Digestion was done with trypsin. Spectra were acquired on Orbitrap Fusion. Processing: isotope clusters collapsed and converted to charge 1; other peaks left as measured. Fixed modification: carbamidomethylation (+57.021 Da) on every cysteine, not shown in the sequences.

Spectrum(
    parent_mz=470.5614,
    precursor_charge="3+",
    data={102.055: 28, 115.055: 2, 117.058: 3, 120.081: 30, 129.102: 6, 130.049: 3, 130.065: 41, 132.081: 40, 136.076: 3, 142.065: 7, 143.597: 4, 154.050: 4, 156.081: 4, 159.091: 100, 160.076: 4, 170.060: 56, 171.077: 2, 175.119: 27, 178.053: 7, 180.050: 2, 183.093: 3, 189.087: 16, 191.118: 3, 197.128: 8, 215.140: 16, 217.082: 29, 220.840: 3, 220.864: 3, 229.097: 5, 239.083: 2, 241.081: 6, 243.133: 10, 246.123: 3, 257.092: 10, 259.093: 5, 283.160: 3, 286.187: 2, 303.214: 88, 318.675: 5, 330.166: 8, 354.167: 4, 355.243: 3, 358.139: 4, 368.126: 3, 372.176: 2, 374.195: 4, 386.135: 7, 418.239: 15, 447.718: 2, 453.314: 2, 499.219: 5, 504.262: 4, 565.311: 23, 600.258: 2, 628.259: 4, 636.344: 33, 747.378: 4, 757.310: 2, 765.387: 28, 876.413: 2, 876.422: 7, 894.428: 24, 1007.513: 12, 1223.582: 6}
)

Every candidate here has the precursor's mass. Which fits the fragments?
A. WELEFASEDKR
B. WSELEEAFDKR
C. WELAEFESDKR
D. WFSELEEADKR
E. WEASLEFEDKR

B fits best. Series b and y, matched ions: 4 for A, 13 for B, 4 for C, 5 for D and 4 for E.

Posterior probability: 99%
Peak identities: 159.091 -> W immonium; 303.214 -> y2; 636.344 -> y5; 120.081 -> F immonium; 217.082 -> SE internal; 765.387 -> y6; 102.055 -> E immonium; 175.119 -> y1; 894.428 -> y7; 565.311 -> y4; 189.087 -> SE-CO internal; 215.140 -> EL-CO internal; 418.239 -> y3; 1007.513 -> y8; 243.133 -> EL internal; 330.166 -> SEL internal; 876.422 -> y7-H2O; 1223.582 -> y10; 241.081 -> EE-H2O internal; 318.675 -> y5 2+; 259.093 -> EE internal; 504.262 -> y8 2+; 747.378 -> y6-H2O; 143.597 -> y2-NH3 2+; 374.195 -> y6-H2O 2+; 354.167 -> ELE-H2O internal; 283.160 -> y4 2+; 246.123 -> a2; 286.187 -> y2-NH3; 447.718 -> y7 2+; 372.176 -> ELE internal